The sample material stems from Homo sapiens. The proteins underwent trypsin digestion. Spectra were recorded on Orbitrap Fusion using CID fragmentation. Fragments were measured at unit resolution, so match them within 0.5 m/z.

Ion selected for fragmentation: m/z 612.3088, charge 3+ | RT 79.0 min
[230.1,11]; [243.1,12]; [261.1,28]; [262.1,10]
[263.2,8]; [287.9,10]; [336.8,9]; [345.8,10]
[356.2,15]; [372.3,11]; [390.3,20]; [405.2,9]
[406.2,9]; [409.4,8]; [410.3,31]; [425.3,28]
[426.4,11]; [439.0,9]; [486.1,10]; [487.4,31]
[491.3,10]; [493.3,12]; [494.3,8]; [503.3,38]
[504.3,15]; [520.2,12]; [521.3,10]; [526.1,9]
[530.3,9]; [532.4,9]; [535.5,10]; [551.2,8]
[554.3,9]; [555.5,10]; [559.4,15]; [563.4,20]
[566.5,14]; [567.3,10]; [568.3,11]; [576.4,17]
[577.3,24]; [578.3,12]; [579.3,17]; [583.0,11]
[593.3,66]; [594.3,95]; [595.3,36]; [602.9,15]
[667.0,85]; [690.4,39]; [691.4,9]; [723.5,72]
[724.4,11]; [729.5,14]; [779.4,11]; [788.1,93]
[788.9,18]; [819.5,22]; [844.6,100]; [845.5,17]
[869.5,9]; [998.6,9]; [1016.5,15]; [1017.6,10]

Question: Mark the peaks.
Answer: y2 261.1 | y3 390.3 | y4 503.3 | y6 729.5 | y9 1016.5 | b3 577.3 | b4 690.4 | b5 819.5 | b5²⁺ 410.3 | b10²⁺ 667.0 | b11²⁺ 723.5 | b12²⁺ 788.1 | b7-H2O²⁺ 487.4 | b13²⁺ or y7 844.6 | y4 isotope 504.3 | b3 isotope 578.3 | b4 isotope 691.4 | y9 isotope 1017.6

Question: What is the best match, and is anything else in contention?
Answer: [+229.1629]-DMTLEGDDLILEIE (prob. 0.99)

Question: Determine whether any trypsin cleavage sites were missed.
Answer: No, none.

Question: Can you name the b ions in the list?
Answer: b3, b4, b5, b10, b11 and b12.

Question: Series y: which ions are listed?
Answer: y2, y3, y4, y6 and y9.

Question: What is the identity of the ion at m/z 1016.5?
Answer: Ion: y9. m/z: 1016.5. Corresponds to the last 9 residues (GDDLILEIE), charge 1+.